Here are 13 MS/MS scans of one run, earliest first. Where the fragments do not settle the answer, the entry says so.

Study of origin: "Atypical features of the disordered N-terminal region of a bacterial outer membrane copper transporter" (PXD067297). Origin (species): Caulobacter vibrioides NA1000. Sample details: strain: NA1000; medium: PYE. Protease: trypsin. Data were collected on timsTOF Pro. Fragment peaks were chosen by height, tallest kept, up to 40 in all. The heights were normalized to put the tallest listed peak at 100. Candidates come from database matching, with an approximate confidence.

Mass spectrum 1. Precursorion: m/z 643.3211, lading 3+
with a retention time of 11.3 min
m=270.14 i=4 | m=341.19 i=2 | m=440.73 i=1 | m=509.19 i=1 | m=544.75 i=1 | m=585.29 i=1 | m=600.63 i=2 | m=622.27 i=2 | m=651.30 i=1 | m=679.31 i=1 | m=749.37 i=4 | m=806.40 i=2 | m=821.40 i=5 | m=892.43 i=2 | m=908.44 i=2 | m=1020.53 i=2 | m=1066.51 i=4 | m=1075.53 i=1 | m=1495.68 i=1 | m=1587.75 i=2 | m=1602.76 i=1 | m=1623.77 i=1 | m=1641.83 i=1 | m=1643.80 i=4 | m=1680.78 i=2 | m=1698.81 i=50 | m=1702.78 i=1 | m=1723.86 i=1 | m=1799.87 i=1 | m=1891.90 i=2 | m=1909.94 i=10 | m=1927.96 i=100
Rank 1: TK(+57.02)PHC(+57.02)NIGTIGHVDHGK
Confidence in the match: less likely
Annotation:
- 270.14: b(2)-NH3
- 341.19: y(3)
- 749.37: y(7)
- 821.40: y(15)^2+
- 908.44: b(7)
- 1020.53: y(10)
- 1066.51: b(9)
- 1587.75: b(14)
- 1623.77: y(15)-H2O
- 1927.96: precursor

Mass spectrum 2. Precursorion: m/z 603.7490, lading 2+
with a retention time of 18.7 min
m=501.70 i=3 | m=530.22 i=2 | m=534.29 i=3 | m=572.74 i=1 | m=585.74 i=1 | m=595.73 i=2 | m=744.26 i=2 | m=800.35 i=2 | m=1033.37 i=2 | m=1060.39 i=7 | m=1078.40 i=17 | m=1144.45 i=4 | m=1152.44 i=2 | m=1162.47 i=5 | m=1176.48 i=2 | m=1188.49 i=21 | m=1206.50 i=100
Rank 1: FGSDLDASTQK and a calcium ion in place of two protons (+37.947 Da), position not fixed by the fragments
Confidence in the match: about even
Annotation:
- 501.70: y(9)^2+
- 530.22: y(10)^2+
- 534.29: y(5)
- 744.26: b(7)
- 800.35: y(7)
- 1060.39: b(10)
- 1206.50: precursor

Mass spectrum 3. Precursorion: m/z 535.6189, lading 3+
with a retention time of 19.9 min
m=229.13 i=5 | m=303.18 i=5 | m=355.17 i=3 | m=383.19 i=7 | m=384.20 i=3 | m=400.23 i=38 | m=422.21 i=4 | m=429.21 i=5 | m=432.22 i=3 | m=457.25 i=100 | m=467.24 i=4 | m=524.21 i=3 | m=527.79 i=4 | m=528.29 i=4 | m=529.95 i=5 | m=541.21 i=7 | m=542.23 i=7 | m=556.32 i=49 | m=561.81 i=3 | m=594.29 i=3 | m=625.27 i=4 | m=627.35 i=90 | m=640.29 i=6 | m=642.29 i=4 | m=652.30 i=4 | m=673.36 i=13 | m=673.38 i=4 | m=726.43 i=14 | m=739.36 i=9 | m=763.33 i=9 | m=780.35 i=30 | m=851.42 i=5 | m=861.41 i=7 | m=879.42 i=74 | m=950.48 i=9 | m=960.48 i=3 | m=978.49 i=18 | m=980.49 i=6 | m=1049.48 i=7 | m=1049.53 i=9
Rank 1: EKPQE(-18.01)GEVVAVGPGAR
Confidence in the match: less likely
Other contenders: EKPQEGE(-18.01)VVAVGPGAR [less likely]; E(-18.01)KPQEGEVVAVGPGAR [less likely]
Species: Caulobacter vibrioides
Annotation (best match):
- 229.13: y(5)^2+
- 303.18: y(3)
- 400.23: y(4)
- 457.25: y(5)
- 529.95: precursor-NH3^3+
- 556.32: y(6)
- 594.29: b(5)
- 627.35: y(7)
- 726.43: y(8)
- 763.33: b(7)-NH3
- 780.35: b(7)
- 861.41: b(8)-H2O
- 879.42: b(8)
- 960.48: b(9)-H2O
- 978.49: b(9)
- 1049.53: b(10)

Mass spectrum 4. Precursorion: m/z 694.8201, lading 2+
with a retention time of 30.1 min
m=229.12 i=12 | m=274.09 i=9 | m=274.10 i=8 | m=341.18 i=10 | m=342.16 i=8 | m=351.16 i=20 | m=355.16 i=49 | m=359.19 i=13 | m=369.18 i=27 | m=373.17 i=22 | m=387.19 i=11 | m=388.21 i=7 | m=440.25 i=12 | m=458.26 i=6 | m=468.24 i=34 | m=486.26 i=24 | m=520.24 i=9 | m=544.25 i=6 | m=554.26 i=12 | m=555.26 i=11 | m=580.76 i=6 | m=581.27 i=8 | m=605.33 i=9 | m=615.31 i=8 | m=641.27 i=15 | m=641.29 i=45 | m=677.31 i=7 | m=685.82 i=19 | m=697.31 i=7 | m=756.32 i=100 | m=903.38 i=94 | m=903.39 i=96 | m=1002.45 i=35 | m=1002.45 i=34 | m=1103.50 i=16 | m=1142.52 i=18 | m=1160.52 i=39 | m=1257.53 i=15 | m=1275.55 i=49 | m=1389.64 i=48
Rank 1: IDGTVFDSSYER
Confidence in the match: almost certain
Molecular formula: C60H89N15O23; Theoretical neutral mass: 1387.6256 Da; Mass error: +0.1 ppm; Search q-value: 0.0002; Species: Caulobacter vibrioides; Residues the ladder does not order: S9-R12
Annotation:
- 229.12: b(2)
- 274.10: int(DGT)
- 369.18: b(4)-H2O
- 387.19: b(4)
- 458.26: a(5)
- 468.24: b(5)-H2O
- 486.26: b(5)
- 554.26: y(4)
- 580.76: y(10)^2+
- 581.27: y(10)^2+ M+1
- 615.31: b(6)-H2O
- 641.29: y(5)
- 685.82: precursor-H2O^2+
- 756.32: y(6)
- 903.39: y(7)
- 1002.45: y(8)
- 1103.50: y(9)
- 1142.52: y(10)-H2O
- 1160.52: y(10)
- 1257.53: y(11)-H2O
- 1275.55: y(11)

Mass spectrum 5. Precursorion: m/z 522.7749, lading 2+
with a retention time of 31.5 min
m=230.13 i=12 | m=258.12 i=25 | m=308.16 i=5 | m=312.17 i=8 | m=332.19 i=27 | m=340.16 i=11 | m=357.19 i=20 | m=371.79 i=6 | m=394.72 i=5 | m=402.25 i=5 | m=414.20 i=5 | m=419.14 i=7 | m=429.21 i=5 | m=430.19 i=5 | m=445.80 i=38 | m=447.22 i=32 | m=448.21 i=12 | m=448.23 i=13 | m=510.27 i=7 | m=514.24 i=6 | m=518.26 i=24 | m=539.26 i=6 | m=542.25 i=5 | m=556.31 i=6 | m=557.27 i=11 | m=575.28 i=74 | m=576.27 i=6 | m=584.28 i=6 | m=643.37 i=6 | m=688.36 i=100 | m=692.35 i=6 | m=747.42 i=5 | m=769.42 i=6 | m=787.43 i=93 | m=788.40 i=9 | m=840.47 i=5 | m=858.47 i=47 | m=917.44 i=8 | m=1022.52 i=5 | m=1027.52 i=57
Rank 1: WAVLGAN(+0.98)GAGK
Confidence in the match: almost certain
Molecular formula: C47H73N13O14; Theoretical neutral mass: 1043.5400 Da; Mass error: -4.5 ppm; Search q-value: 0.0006; Species: Caulobacter vibrioides; Residues the ladder does not order: G8-K11
Annotation:
- 230.13: a(2)
- 258.12: b(2)
- 332.19: y(4)
- 357.19: b(3)
- 430.19: y(5)-NH3
- 447.22: y(5)
- 518.26: y(6)
- 575.28: y(7)
- 688.36: y(8)
- 787.43: y(9)
- 858.47: y(10)

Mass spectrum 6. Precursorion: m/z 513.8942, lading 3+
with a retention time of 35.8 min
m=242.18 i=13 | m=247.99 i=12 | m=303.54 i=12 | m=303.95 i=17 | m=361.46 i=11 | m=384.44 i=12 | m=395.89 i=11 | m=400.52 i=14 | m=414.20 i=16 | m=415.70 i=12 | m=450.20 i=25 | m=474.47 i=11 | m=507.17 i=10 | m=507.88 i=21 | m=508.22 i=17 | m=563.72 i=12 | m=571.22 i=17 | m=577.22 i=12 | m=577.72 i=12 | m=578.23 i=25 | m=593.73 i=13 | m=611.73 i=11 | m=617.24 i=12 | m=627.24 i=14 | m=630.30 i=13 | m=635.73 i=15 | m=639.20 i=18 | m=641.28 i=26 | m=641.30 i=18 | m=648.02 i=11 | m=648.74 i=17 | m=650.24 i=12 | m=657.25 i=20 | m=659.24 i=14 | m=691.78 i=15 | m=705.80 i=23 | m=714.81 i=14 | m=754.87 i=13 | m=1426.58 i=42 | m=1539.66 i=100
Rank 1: LIDGTVFDSSYER with a potassium ion in place of a proton (+37.956 Da) (unlocalised)
Confidence in the match: less likely
Annotation:
- 450.20: y(3)-NH3
- 507.88: precursor-H2O^3+
- 508.22: precursor-NH3^3+
- 571.22: y(9)^2+
- 641.28: y(5)
- 648.74: y(11)-NH3^2+
- 657.25: y(11)^2+
- 1426.58: y(12)

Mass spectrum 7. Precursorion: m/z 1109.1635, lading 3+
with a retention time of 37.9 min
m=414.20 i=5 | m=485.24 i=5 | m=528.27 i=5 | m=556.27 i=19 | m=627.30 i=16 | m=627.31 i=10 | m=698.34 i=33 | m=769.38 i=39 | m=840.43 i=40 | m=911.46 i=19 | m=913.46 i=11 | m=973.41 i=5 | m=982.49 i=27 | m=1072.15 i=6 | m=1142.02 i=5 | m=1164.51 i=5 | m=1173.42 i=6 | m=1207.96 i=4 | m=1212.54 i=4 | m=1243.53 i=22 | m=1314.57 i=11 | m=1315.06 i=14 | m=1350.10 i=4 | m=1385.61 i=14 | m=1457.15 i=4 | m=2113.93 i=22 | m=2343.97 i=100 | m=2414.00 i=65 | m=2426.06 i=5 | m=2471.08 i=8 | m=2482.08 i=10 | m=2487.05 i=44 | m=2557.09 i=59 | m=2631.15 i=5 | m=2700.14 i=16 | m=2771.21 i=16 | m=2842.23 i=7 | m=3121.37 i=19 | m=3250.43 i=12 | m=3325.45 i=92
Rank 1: AAAAEAAAAAAAAPAVEEAPAEEAPAAEAPAEEAAEG with a potassium ion in place of a proton (+37.956 Da) (unlocalised)
Confidence in the match: about even
Annotation:
- 414.20: b(5)
- 485.24: b(6)
- 528.27: a(7)
- 556.27: b(7)
- 627.31: b(8)
- 698.34: b(9)
- 769.38: b(10)
- 840.43: b(11)
- 911.46: b(12)
- 973.41: y(10)
- 982.49: b(13)
- 1212.54: y(13)
- 2113.93: b(24)
- 2343.97: y(24)
- 2482.08: b(28)
- 2557.09: y(27)
- 3121.37: b(35)
- 3250.43: b(36)
- 3325.45: precursor

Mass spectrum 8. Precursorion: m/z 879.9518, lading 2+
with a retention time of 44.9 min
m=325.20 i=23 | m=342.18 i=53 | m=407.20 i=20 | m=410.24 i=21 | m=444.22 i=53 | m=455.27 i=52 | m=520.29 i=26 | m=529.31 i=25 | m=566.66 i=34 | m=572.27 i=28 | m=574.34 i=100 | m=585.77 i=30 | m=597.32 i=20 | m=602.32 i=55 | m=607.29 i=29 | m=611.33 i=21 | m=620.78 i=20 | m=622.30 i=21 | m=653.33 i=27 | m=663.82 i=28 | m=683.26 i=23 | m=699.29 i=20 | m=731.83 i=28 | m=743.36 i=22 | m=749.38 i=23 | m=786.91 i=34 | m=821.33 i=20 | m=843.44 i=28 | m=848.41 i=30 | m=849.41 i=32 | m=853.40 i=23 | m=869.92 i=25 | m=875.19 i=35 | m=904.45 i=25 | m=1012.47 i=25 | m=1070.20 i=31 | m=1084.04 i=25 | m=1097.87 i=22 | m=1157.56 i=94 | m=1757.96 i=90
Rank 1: no confident match

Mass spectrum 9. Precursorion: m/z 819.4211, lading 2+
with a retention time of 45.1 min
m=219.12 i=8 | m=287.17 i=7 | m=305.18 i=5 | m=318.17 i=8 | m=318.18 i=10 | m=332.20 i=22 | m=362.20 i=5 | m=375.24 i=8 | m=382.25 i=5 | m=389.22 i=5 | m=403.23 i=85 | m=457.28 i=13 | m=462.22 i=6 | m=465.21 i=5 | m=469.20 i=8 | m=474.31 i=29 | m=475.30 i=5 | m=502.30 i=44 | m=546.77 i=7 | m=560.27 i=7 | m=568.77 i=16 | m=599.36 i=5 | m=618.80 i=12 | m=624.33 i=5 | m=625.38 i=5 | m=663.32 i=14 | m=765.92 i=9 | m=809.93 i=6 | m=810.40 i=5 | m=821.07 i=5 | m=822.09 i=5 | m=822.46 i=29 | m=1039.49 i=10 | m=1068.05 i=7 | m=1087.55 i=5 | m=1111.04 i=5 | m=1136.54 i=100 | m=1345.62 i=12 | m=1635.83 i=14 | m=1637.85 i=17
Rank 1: ALFAVPGAFTPTC(+57.02)SAK
Confidence in the match: highly likely
Molecular formula: C75H116N18O21S; Theoretical neutral mass: 1636.8283 Da; Mass error: -0.4 ppm; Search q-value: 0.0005; Species: Caulobacter vibrioides; Residues the ladder does not order: A1-F3, G7-T10, P11-T12, S14-K16
Annotation:
- 287.17: y(3)-H2O
- 305.18: y(3)
- 318.18: int(FAV)
- 332.20: b(3)
- 403.23: b(4)
- 465.21: y(4)
- 474.31: a(5)
- 502.30: b(5)
- 568.77: y(11)^2+
- 599.36: b(6)
- 663.32: y(6)
- 810.40: precursor-H2O^2+
- 1039.49: y(10)
- 1136.54: y(11)

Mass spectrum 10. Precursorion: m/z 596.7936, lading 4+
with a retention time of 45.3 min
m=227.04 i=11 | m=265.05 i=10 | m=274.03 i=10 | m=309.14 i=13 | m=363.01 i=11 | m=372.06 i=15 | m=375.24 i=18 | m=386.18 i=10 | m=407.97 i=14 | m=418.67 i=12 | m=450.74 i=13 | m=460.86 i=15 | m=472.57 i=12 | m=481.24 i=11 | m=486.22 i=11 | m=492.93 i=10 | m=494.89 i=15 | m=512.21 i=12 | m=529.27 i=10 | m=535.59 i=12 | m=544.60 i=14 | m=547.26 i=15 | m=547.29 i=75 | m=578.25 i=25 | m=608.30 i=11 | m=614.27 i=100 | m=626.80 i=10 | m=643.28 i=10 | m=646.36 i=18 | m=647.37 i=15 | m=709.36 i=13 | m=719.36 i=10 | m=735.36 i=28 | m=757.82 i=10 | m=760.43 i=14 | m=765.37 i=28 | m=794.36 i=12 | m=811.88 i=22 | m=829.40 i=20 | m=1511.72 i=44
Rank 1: no confident match

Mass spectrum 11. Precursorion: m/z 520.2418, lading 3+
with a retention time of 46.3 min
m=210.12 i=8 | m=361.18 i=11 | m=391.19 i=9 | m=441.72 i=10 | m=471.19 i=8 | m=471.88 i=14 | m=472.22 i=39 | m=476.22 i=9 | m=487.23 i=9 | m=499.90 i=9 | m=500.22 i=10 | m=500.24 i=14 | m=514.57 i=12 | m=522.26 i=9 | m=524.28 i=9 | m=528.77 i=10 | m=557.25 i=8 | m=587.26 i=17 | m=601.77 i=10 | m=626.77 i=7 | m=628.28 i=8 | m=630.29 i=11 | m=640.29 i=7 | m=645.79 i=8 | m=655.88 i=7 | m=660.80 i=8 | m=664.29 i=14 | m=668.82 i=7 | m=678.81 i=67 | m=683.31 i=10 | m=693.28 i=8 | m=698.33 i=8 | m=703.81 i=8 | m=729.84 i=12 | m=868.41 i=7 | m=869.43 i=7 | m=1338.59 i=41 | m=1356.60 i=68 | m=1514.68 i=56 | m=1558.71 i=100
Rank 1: unassigned

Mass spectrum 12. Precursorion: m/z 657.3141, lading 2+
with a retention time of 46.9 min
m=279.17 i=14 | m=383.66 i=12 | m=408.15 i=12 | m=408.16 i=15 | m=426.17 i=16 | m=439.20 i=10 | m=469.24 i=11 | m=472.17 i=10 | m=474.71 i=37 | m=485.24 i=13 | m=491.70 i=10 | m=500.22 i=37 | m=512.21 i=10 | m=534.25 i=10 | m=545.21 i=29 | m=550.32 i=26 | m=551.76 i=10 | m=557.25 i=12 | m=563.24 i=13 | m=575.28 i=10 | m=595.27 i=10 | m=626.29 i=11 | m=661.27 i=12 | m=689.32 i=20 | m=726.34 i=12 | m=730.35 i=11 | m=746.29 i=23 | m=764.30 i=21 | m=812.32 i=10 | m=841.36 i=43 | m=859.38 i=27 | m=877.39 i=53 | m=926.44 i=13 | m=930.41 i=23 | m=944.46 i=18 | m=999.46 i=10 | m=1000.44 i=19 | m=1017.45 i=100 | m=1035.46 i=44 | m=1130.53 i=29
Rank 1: GESTSTNSIASIF
Confidence in the match: highly likely
Molecular formula: C55H88N14O23; Theoretical neutral mass: 1312.6147 Da; Mass error: -0.8 ppm; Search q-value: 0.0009; Species: Caulobacter vibrioides; Residues the ladder does not order: G1-T6, N7-S8, A10-S11, I12-F13
Annotation:
- 279.17: y(2)
- 545.21: b(6)-H2O
- 550.32: y(5)
- 563.24: b(6)
- 746.29: b(8)-H2O
- 764.30: b(8)
- 859.38: b(9)-H2O
- 877.39: b(9)
- 930.41: b(10)-H2O
- 1017.45: b(11)-H2O
- 1035.46: b(11)
- 1130.53: b(12)-H2O

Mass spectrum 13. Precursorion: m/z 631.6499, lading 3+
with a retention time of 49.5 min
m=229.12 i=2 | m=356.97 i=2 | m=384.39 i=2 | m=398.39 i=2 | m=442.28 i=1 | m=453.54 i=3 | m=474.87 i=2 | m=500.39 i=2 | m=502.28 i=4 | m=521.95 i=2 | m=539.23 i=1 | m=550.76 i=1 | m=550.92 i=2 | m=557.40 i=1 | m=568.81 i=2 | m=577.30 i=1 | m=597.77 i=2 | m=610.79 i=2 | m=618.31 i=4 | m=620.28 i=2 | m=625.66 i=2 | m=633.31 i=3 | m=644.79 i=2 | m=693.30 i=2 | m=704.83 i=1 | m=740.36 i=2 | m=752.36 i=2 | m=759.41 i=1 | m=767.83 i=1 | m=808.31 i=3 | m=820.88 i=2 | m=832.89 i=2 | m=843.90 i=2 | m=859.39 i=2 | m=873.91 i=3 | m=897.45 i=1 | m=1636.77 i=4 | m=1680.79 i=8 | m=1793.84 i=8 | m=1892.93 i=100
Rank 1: VLDIVDPTPQTVDALMK, carrying a calcium ion in place of two protons (+37.947 Da) at an undetermined site
Confidence in the match: about even
Annotation:
- 577.30: y(5)
- 693.30: b(6)
- 759.41: y(7)-H2O
- 897.45: y(16)^2+
- 1680.79: y(15)
- 1793.84: y(16)
- 1892.93: precursor